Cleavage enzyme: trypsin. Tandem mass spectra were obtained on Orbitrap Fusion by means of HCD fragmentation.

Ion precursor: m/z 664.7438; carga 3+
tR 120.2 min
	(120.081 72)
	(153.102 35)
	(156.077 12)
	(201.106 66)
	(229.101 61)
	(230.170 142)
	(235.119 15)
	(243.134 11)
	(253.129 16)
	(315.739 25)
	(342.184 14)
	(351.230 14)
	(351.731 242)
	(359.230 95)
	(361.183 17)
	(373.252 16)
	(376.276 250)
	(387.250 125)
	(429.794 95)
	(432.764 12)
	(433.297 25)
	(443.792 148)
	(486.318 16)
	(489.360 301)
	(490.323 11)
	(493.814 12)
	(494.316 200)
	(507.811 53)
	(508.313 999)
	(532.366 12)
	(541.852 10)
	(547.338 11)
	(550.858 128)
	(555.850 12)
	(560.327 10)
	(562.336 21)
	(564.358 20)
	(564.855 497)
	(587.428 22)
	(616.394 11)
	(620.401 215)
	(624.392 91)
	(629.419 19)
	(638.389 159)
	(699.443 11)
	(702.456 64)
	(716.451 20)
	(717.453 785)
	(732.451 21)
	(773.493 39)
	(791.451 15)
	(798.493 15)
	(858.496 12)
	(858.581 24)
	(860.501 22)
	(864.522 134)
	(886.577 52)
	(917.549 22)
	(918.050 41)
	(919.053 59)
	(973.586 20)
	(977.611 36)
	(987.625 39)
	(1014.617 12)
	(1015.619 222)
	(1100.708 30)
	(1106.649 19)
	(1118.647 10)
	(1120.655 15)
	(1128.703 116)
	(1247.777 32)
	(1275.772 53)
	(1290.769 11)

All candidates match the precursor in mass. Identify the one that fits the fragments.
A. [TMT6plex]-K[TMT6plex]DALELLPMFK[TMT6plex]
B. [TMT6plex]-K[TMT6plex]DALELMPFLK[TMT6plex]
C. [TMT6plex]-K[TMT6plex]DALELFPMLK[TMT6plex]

C, peptide [TMT6plex]-K[TMT6plex]DALELFPMLK[TMT6plex].

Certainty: 0.99
Interpreted peaks: 376.276 (y1), 489.360 (y2), 620.401 (y3), 717.453 (y4), 359.230 (y4²⁺), 864.522 (y5), 432.764 (y5²⁺), 977.611 (y6), 1106.649 (y7), 1290.769 (y9), 587.428 (b1), 702.456 (b2), 351.731 (b2²⁺), 773.493 (b3), 387.250 (b3²⁺), 886.577 (b4), 443.792 (b4²⁺), 1015.619 (b5), 508.313 (b5²⁺), 1128.703 (b6), 564.855 (b6²⁺), 1275.772 (b7), 638.389 (b7²⁺), 699.443 (y4-H2O), 555.850 (b6-H2O²⁺), 858.581 (a4), 987.625 (a5), 1100.708 (a6), 1247.777 (a7), 201.106 (int(PM-CO)), 229.101 (int(PM)), 243.134 (int(LE)), 342.184 (int(PML)), 120.081 (Imm-F), 230.170 (cleaved tag)